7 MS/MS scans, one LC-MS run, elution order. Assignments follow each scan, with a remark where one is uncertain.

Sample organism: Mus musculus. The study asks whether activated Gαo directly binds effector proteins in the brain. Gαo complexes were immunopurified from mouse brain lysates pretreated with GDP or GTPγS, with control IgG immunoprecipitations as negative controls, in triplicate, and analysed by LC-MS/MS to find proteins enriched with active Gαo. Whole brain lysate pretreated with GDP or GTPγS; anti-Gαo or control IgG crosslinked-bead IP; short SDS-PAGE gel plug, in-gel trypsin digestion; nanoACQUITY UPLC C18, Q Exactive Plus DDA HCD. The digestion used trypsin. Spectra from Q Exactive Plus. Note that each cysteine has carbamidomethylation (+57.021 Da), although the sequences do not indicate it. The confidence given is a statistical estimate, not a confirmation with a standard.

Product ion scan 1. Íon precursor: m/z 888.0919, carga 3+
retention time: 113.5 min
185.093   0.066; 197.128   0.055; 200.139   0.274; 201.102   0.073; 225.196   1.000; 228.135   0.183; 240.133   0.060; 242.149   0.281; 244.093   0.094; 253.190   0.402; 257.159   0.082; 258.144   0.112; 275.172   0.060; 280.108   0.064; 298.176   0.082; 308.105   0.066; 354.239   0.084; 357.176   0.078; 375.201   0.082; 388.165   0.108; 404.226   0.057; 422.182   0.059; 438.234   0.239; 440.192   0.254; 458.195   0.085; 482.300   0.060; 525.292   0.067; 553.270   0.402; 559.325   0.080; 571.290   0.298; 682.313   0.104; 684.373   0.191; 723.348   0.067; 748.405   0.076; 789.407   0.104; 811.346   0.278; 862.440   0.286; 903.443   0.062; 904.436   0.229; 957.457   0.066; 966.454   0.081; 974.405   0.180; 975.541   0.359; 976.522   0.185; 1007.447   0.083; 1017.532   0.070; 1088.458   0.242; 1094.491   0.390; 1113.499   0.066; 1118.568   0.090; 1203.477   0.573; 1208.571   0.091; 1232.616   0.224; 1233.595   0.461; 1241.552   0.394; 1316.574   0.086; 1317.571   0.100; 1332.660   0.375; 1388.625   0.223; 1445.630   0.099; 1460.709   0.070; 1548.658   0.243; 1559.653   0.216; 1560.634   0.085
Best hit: [Delta:H(2)C(2)]-LLTQHENIKNEIDNYEEDYQK
How sure: highly likely
Calculated mass: 2661.2558 Da; Error: -0.7 ppm; Share of listed intensity explained: 49%; Backbone bonds with an ion: 17 of 20; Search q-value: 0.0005
Annotated peaks:
185.093   0.066 (?); 197.128   0.055 (?); 200.139   0.274 (NI-CO internal); 201.102   0.073 (?); 225.196   1.000 (a2); 228.135   0.183 (NI internal); 240.133   0.060 (?); 242.149   0.281 (?); 244.093   0.094 (EN internal); 253.190   0.402 (b2); 257.159   0.082 (?); 258.144   0.112 (y2-NH3); 275.172   0.060 (y2); 280.108   0.064 (?); 298.176   0.082 (?); 308.105   0.066 (?); 354.239   0.084 (b3); 357.176   0.078 (ENI internal); 375.201   0.082 (?); 388.165   0.108 (?); 404.226   0.057 (?); 422.182   0.059 (?); 438.234   0.239 (y3); 440.192   0.254 (?); 458.195   0.085 (?); 482.300   0.060 (b4); 525.292   0.067 (?); 553.270   0.402 (y4); 559.325   0.080 (?); 571.290   0.298 (?); 682.313   0.104 (y5); 684.373   0.191 (?); 723.348   0.067 (?); 748.405   0.076 (b6); 789.407   0.104 (?); 811.346   0.278 (y6); 862.440   0.286 (b7); 903.443   0.062 (?); 904.436   0.229 (?); 957.457   0.066 (?); 966.454   0.081 (?); 974.405   0.180 (y7); 975.541   0.359 (b8); 976.522   0.185 (?); 1007.447   0.083 (?); 1017.532   0.070 (?); 1088.458   0.242 (y8); 1094.491   0.390 (?); 1113.499   0.066 (?); 1118.568   0.090 (?); 1203.477   0.573 (y9); 1208.571   0.091 (?); 1232.616   0.224 (?); 1233.595   0.461 (?); 1241.552   0.394 (?); 1316.574   0.086 (y10); 1317.571   0.100 (y10 13C); 1332.660   0.375 (?); 1388.625   0.223 (?); 1445.630   0.099 (y11); 1460.709   0.070 (?); 1548.658   0.243 (?); 1559.653   0.216 (y12); 1560.634   0.085 (?)

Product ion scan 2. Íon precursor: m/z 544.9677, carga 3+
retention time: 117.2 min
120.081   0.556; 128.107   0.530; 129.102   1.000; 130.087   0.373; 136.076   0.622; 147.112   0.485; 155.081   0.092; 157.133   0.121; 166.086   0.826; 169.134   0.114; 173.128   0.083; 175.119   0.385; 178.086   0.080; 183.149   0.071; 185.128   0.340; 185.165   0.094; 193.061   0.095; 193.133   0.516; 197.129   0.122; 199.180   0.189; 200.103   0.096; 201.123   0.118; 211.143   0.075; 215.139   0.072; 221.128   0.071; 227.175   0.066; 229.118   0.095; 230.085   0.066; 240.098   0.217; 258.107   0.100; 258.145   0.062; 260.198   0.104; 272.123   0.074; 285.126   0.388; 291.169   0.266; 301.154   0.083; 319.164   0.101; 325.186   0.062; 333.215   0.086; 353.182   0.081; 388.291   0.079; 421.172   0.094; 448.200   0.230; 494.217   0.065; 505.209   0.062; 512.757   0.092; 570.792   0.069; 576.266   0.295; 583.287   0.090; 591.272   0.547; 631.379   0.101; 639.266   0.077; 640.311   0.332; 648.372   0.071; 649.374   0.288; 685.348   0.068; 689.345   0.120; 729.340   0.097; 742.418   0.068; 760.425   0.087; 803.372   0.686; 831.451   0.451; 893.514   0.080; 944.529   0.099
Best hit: [Acetyl]-LYEQILAENEKLK
How sure: highly likely
Calculated mass: 1631.8770 Da; Error: +2.6 ppm; Share of listed intensity explained: 39%; Backbone bonds with an ion: 10 of 12; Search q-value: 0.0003
Annotated peaks:
120.081   0.556 (?); 128.107   0.530 (a1); 129.102   1.000 (y1-H2O); 130.087   0.373 (y1-NH3); 136.076   0.622 (imm Y); 147.112   0.485 (y1); 155.081   0.092 (?); 157.133   0.121 (?); 166.086   0.826 (?); 169.134   0.114 (?); 173.128   0.083 (?); 175.119   0.385 (?); 178.086   0.080 (?); 183.149   0.071 (?); 185.128   0.340 (?); 185.165   0.094 (?); 193.061   0.095 (?); 193.133   0.516 (?); 197.129   0.122 (?); 199.180   0.189 (?); 200.103   0.096 (?); 201.123   0.118 (?); 211.143   0.075 (?); 215.139   0.072 (?); 221.128   0.071 (?); 227.175   0.066 (?); 229.118   0.095 (?); 230.085   0.066 (?); 240.098   0.217 (?); 258.107   0.100 (?); 258.145   0.062 (?); 260.198   0.104 (y2); 272.123   0.074 (?); 285.126   0.388 (?); 291.169   0.266 (a2); 301.154   0.083 (b2-H2O); 319.164   0.101 (b2); 325.186   0.062 (?); 333.215   0.086 (?); 353.182   0.081 (?); 388.291   0.079 (y3); 421.172   0.094 (YEQ internal); 448.200   0.230 (b3); 494.217   0.065 (?); 505.209   0.062 (?); 512.757   0.092 (?); 570.792   0.069 (?); 576.266   0.295 (b4); 583.287   0.090 (?); 591.272   0.547 (?); 631.379   0.101 (y5); 639.266   0.077 (?); 640.311   0.332 (?); 648.372   0.071 (?); 649.374   0.288 (?); 685.348   0.068 (?); 689.345   0.120 (b5); 729.340   0.097 (?); 742.418   0.068 (y6-H2O); 760.425   0.087 (y6); 803.372   0.686 (?); 831.451   0.451 (y7); 893.514   0.080 (?); 944.529   0.099 (y8)

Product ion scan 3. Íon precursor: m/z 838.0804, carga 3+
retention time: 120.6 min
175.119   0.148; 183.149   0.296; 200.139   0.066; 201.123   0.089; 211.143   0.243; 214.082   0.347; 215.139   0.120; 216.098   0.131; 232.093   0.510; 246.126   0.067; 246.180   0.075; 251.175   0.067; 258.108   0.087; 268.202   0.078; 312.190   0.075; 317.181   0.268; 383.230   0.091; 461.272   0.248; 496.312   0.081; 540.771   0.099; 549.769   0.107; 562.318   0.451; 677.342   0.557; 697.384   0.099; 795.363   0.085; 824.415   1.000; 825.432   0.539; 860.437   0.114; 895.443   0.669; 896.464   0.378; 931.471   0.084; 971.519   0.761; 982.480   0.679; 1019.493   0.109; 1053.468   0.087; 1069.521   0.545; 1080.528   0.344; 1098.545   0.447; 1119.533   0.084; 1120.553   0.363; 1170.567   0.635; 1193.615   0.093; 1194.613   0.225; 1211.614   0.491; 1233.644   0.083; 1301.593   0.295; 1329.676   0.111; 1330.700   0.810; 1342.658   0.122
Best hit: [Delta:H(2)C(2)]-LKDLNSQADSLMTSSAFDTSQVK
How sure: more likely than not
Annotated peaks:
175.119   0.148 (?); 183.149   0.296 (?); 200.139   0.066 (?); 201.123   0.089 (SL internal); 211.143   0.243 (?); 214.082   0.347 (?); 215.139   0.120 (?); 216.098   0.131 (SQ internal); 232.093   0.510 (?); 246.126   0.067 (?); 246.180   0.075 (y2); 251.175   0.067 (b2-NH3); 258.108   0.087 (?); 268.202   0.078 (b2); 312.190   0.075 (?); 317.181   0.268 (?); 383.230   0.091 (b3); 461.272   0.248 (y4); 496.312   0.081 (b4); 540.771   0.099 (b10-H2O++); 549.769   0.107 (b10++); 562.318   0.451 (y5); 677.342   0.557 (y6); 697.384   0.099 (b6); 795.363   0.085 (?); 824.415   1.000 (y7); 825.432   0.539 (b7); 860.437   0.114 (?); 895.443   0.669 (y8); 896.464   0.378 (?); 931.471   0.084 (?); 971.519   0.761 (?); 982.480   0.679 (y9); 1019.493   0.109 (?); 1053.468   0.087 (?); 1069.521   0.545 (y10); 1080.528   0.344 (b10-H2O); 1098.545   0.447 (b10); 1119.533   0.084 (?); 1120.553   0.363 (?); 1170.567   0.635 (y11); 1193.615   0.093 (b11-H2O); 1194.613   0.225 (b11-NH3); 1211.614   0.491 (b11); 1233.644   0.083 (?); 1301.593   0.295 (y12); 1329.676   0.111 (?); 1330.700   0.810 (?); 1342.658   0.122 (b12)

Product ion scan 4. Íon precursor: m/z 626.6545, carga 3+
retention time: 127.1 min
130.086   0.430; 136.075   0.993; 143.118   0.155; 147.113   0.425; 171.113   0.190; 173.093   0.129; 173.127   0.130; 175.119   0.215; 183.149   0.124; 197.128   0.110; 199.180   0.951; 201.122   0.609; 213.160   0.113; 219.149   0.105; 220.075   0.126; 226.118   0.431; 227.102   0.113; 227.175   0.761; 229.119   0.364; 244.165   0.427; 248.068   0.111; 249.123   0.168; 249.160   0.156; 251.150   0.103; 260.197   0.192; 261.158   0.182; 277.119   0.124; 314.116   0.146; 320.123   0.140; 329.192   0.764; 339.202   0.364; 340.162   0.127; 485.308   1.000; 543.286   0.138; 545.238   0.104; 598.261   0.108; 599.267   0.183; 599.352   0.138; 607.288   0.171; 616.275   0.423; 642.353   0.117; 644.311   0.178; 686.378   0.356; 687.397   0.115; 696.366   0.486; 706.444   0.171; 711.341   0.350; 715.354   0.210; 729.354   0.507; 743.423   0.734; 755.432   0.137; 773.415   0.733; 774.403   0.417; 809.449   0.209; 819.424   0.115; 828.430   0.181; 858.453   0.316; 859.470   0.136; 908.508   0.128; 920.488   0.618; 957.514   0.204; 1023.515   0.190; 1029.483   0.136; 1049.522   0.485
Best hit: CSPTVALVEFSSNPQLK at M+1
How sure: almost certain
Calculated mass: 1875.9400 Da; Share of listed intensity explained: 37%; Backbone bonds with an ion: 12 of 16; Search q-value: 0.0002
Annotated peaks:
130.086   0.430 (y1-NH3); 136.075   0.993 (?); 143.118   0.155 (?); 147.113   0.425 (y1); 171.113   0.190 (?); 173.093   0.129 (?); 173.127   0.130 (?); 175.119   0.215 (?); 183.149   0.124 (?); 197.128   0.110 (?); 199.180   0.951 (?); 201.122   0.609 (?); 213.160   0.113 (?); 219.149   0.105 (?); 220.075   0.126 (a2); 226.118   0.431 (?); 227.102   0.113 (?); 227.175   0.761 (?); 229.119   0.364 (?); 244.165   0.427 (?); 248.068   0.111 (b2); 249.123   0.168 (?); 249.160   0.156 (?); 251.150   0.103 (?); 260.197   0.192 (y2); 261.158   0.182 (?); 277.119   0.124 (?); 314.116   0.146 (?); 320.123   0.140 (?); 329.192   0.764 (?); 339.202   0.364 (PQL internal); 340.162   0.127 (NPQ internal); 485.308   1.000 (y4); 543.286   0.138 (?); 545.238   0.104 (b5); 598.261   0.108 (b6-H2O); 599.267   0.183 (b6-H2O 13C); 599.352   0.138 (y5); 607.288   0.171 (?); 616.275   0.423 (b6); 642.353   0.117 (?); 644.311   0.178 (?); 686.378   0.356 (y6); 687.397   0.115 (?); 696.366   0.486 (?); 706.444   0.171 (?); 711.341   0.350 (b7-H2O); 715.354   0.210 (?); 729.354   0.507 (b7); 743.423   0.734 (?); 755.432   0.137 (?); 773.415   0.733 (y7); 774.403   0.417 (?); 809.449   0.209 (?); 819.424   0.115 (?); 828.430   0.181 (b8); 858.453   0.316 (?); 859.470   0.136 (?); 908.508   0.128 (?); 920.488   0.618 (y8); 957.514   0.204 (?); 1023.515   0.190 (?); 1029.483   0.136 (?); 1049.522   0.485 (y9)

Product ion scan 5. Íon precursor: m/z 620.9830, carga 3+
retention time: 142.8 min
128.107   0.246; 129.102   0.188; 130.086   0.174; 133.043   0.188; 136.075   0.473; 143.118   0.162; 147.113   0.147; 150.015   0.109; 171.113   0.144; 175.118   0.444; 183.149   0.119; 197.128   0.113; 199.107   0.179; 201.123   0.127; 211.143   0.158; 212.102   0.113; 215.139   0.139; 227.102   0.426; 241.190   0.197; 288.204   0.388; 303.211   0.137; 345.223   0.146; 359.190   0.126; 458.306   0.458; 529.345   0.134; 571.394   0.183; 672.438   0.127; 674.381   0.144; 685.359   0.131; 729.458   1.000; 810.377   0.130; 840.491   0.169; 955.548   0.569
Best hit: FGPNLDTCPEGTILGLR at M+1
How sure: almost certain
Calculated mass: 1858.9247 Da; Share of listed intensity explained: 64%; Backbone bonds with an ion: 8 of 16; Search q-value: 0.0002
Annotated peaks:
128.107   0.246 (?); 129.102   0.188 (?); 130.086   0.174 (?); 133.043   0.188 (imm C(cam)); 136.075   0.473 (?); 143.118   0.162 (LG-CO internal); 147.113   0.147 (?); 150.015   0.109 (?); 171.113   0.144 (LG internal); 175.118   0.444 (y1); 183.149   0.119 (?); 197.128   0.113 (TI-H2O internal); 199.107   0.179 (PE-CO internal); 201.123   0.127 (?); 211.143   0.158 (?); 212.102   0.113 (PN internal); 215.139   0.139 (TI internal); 227.102   0.426 (PE internal); 241.190   0.197 (?); 288.204   0.388 (y2); 303.211   0.137 (?); 345.223   0.146 (y3); 359.190   0.126 (?); 458.306   0.458 (y4); 529.345   0.134 (?); 571.394   0.183 (y5); 672.438   0.127 (y6); 674.381   0.144 (?); 685.359   0.131 (?); 729.458   1.000 (y7); 810.377   0.130 (?); 840.491   0.169 (y8-H2O); 955.548   0.569 (y9)

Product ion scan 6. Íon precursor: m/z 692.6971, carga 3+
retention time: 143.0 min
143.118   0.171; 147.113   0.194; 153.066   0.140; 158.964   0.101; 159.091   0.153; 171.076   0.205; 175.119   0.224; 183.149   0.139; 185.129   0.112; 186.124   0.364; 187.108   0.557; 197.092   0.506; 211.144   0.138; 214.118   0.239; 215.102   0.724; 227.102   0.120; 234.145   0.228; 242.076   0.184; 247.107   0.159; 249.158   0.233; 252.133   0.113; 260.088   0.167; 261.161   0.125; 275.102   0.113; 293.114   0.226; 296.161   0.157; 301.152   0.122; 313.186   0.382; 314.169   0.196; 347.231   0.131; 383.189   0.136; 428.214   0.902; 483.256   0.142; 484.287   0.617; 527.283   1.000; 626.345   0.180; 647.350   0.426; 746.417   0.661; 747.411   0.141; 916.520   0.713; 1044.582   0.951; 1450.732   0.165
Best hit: [Delta:H(2)C(2)]-TSVNVVGDSFGAGIVYHLSK
How sure: highly likely
Calculated mass: 2075.0688 Da; Error: +0.3 ppm; Share of listed intensity explained: 77%; Backbone bonds with an ion: 13 of 19; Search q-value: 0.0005
Annotated peaks:
143.118   0.171 (?); 147.113   0.194 (y1); 153.066   0.140 (?); 158.964   0.101 (?); 159.091   0.153 (?); 171.076   0.205 (?); 175.119   0.224 (?); 183.149   0.139 (?); 185.129   0.112 (?); 186.124   0.364 (VN-CO internal); 187.108   0.557 (a2); 197.092   0.506 (b2-H2O); 211.144   0.138 (?); 214.118   0.239 (VN internal); 215.102   0.724 (b2); 227.102   0.120 (?); 234.145   0.228 (y2); 242.076   0.184 (GDS-H2O internal); 247.107   0.159 (?); 249.158   0.233 (?); 252.133   0.113 (?); 260.088   0.167 (GDS internal); 261.161   0.125 (?); 275.102   0.113 (?); 293.114   0.226 (?); 296.161   0.157 (b3-H2O); 301.152   0.122 (SVN internal); 313.186   0.382 (VNV internal); 314.169   0.196 (b3); 347.231   0.131 (y3); 383.189   0.136 (?); 428.214   0.902 (b4); 483.256   0.142 (?); 484.287   0.617 (y4); 527.283   1.000 (b5); 626.345   0.180 (b6); 647.350   0.426 (y5); 746.417   0.661 (y6); 747.411   0.141 (?); 916.520   0.713 (y8); 1044.582   0.951 (y10); 1450.732   0.165 (y14)

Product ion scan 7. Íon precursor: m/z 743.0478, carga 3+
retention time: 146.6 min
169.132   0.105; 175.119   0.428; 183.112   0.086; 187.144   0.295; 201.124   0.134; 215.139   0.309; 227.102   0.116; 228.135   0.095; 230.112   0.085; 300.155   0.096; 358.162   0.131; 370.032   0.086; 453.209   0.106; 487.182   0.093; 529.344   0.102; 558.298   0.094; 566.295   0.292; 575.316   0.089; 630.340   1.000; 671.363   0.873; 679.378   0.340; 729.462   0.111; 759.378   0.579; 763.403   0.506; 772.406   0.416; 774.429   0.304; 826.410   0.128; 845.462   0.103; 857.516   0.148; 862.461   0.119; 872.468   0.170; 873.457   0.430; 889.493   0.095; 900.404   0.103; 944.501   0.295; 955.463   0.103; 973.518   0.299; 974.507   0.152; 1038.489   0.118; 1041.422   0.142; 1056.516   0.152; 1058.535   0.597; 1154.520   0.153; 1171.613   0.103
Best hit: N[Deamidated]SLHLLM[Oxidation]ETLNATTPHYVR
How sure: highly likely
Calculated mass: 2226.1103 Da; Error: +5.1 ppm; Share of listed intensity explained: 52%; Backbone bonds with an ion: 12 of 18; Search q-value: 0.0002
Annotated peaks:
169.132   0.105 (?); 175.119   0.428 (y1); 183.112   0.086 (SL-H2O internal); 187.144   0.295 (TL-CO internal); 201.124   0.134 (SL internal); 215.139   0.309 (TL internal); 227.102   0.116 (?); 228.135   0.095 (LN internal); 230.112   0.085 (?); 300.155   0.096 (TTP internal); 358.162   0.131 (?); 370.032   0.086 (?); 453.209   0.106 (b4); 487.182   0.093 (?); 529.344   0.102 (?); 558.298   0.094 (?); 566.295   0.292 (b5); 575.316   0.089 (?); 630.340   1.000 (?); 671.363   0.873 (y5); 679.378   0.340 (b6); 729.462   0.111 (?); 759.378   0.579 (?); 763.403   0.506 (?); 772.406   0.416 (y6); 774.429   0.304 (?); 826.410   0.128 (b7); 845.462   0.103 (?); 857.516   0.148 (?); 862.461   0.119 (?); 872.468   0.170 (?); 873.457   0.430 (y7); 889.493   0.095 (?); 900.404   0.103 (?); 944.501   0.295 (y8); 955.463   0.103 (b8); 973.518   0.299 (?); 974.507   0.152 (?); 1038.489   0.118 (b9-H2O); 1041.422   0.142 (?); 1056.516   0.152 (b9); 1058.535   0.597 (y9); 1154.520   0.153 (?); 1171.613   0.103 (y10)